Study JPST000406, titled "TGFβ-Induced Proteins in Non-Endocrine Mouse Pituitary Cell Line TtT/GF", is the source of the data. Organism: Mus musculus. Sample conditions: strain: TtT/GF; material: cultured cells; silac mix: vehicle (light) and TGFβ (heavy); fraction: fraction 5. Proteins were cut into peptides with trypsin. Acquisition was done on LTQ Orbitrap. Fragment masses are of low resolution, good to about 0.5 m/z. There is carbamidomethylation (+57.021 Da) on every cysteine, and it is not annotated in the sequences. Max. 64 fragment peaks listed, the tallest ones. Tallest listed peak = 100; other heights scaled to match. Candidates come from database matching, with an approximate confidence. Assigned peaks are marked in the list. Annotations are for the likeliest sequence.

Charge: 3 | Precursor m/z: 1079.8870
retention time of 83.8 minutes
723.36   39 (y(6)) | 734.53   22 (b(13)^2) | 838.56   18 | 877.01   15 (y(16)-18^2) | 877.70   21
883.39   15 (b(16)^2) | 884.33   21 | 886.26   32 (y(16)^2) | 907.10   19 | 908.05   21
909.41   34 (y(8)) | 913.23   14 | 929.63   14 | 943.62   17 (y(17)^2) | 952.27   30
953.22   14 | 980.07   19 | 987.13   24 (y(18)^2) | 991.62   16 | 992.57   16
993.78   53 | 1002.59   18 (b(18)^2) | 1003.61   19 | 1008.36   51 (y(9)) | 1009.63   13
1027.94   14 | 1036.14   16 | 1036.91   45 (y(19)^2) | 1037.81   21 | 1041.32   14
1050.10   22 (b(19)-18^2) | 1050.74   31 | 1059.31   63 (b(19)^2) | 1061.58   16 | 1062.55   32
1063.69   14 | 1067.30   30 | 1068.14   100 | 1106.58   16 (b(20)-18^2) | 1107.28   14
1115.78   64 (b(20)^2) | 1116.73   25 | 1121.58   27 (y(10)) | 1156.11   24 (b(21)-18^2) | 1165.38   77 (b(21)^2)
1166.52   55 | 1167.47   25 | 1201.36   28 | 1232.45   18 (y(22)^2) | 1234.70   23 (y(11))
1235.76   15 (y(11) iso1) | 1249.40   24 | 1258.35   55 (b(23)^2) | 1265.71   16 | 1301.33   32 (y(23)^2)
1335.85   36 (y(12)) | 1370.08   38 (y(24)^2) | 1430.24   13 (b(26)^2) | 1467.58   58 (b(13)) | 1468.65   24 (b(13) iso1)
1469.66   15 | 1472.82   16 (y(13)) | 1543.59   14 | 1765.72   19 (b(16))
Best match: TAVIDHHNYDVSDLGQHTLIVADTENLLK(+6) - very high, 99%
PTMs: a heavy SILAC label on K29
Chemical formula: C135[13C]6H223N39O48
Matched intensity: 54%
Bonds covered: 15 of 28
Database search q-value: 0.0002
From protein: Dolichyl-diphosphooligosaccharide--protein glycosyltransferase 48 kDa subunit (Ddost, O54734)
Protein positions: 139-167
Species: Mus musculus
Measured neutral mass: 3236.639 Da
Order taken from the database: T1-D5, N8-D10, L14-Q16, A22-D23, T24-N26, L27-K29